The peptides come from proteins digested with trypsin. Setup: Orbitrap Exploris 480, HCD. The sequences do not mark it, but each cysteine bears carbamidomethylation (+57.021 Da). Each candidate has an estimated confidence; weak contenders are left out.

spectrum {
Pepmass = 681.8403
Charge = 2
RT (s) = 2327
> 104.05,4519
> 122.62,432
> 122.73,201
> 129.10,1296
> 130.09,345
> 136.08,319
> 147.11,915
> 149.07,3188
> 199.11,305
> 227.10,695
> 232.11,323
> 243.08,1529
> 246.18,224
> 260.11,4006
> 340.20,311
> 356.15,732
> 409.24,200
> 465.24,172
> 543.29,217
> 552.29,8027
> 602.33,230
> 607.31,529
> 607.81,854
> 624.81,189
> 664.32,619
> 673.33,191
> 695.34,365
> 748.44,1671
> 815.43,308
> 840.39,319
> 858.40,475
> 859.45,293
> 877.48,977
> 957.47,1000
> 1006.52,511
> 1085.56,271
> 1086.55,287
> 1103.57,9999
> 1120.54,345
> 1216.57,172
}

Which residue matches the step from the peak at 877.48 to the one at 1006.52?
Gap 129.04: glutamate (E), residue mass 129.04.

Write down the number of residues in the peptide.
Its length is 11 residues.

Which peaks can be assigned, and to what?
147.11 -> y1 +K, 246.18 -> y2 +V, 409.24 -> y3 +Y, 748.44 -> y6 +PNK, 877.48 -> y7 +E, 1006.52 -> y8 +E, 1103.57 -> y9 +P, 552.29 -> y9++, 260.11 -> b2 +MQ, 1216.57 -> b10, 129.10 -> y1-H2O, 130.09 -> y1-NH3, 1085.56 -> y9-H2O, 1086.55 -> y9-NH3, 543.29 -> y9-H2O++, 607.31 -> y10-H2O++, 607.81 -> y10-NH3++, 243.08 -> b2-NH3, 232.11 -> a2, 673.33 -> precursor-NH3++, 199.11 -> int PE-CO, 227.10 -> int PE, 340.20 -> int PNK, 356.15 -> int PEE, 602.33 -> int PNKYV, 695.34 -> int PEEPNK, 104.05 -> M immonium, 136.08 -> Y immonium

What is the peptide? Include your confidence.
MQPEEPNKYVK (confidence 99%)

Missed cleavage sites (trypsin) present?
1 left uncut: after K8.

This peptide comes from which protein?
FeS cluster assembly protein SufB (sufB, A0A6N2X1N8, Bacteroides intestinalis), residues 1 to 11 (not unique: other genes encoding it, 2).

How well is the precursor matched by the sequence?
The error is +0.8 ppm relative to the theoretical m/z of 681.8397.